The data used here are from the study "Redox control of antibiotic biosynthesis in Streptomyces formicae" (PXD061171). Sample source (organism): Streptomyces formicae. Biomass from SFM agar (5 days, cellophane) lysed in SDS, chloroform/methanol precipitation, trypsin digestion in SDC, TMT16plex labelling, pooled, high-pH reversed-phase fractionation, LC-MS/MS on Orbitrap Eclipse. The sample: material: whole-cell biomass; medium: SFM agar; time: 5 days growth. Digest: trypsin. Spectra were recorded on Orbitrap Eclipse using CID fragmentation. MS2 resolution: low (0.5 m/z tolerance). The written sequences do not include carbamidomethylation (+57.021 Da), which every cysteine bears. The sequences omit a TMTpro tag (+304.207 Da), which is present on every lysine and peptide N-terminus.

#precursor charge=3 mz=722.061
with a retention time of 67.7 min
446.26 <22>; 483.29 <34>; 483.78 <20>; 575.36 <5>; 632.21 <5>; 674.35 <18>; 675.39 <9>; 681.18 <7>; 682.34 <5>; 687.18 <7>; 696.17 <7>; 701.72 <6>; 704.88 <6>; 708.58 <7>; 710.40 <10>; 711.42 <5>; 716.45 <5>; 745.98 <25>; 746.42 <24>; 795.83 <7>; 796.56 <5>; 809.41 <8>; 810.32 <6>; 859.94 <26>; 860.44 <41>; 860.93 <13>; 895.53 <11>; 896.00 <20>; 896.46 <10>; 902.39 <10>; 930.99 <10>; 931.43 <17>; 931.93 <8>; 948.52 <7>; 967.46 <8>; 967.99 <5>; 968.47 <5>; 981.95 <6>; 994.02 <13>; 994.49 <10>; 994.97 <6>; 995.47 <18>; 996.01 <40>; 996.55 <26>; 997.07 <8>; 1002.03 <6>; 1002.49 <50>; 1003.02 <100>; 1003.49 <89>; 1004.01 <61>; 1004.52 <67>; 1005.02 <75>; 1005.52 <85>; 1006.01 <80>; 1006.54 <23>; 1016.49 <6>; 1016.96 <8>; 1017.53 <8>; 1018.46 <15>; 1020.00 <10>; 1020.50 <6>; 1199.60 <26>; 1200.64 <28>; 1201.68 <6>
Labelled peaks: 446.26 is y4 | 674.35 is y6 | 902.39 is y8 | 1199.60 is y11 | 710.40 is b4 | 809.41 is b5 | 483.29 is b6 2+ | 745.98 is b11 2+ | 860.44 is b13 2+ | 895.53 is b14 2+ | 931.43 is b15 2+ | 996.01 is b16 2+ | 948.52 is b6-NH3 | 675.39 is y6 iso1 | 711.42 is b4 iso1
Peptide call: GSNFVRPSIVEVEAAER (confidence 0.90)
Mods: only the fixed ones | Elemental formula: C88[13C]7H155N25[15N]2O30 | Matched intensity: 22% | Taxon: Streptomyces formicae | Neutral mass: 2163.161 Da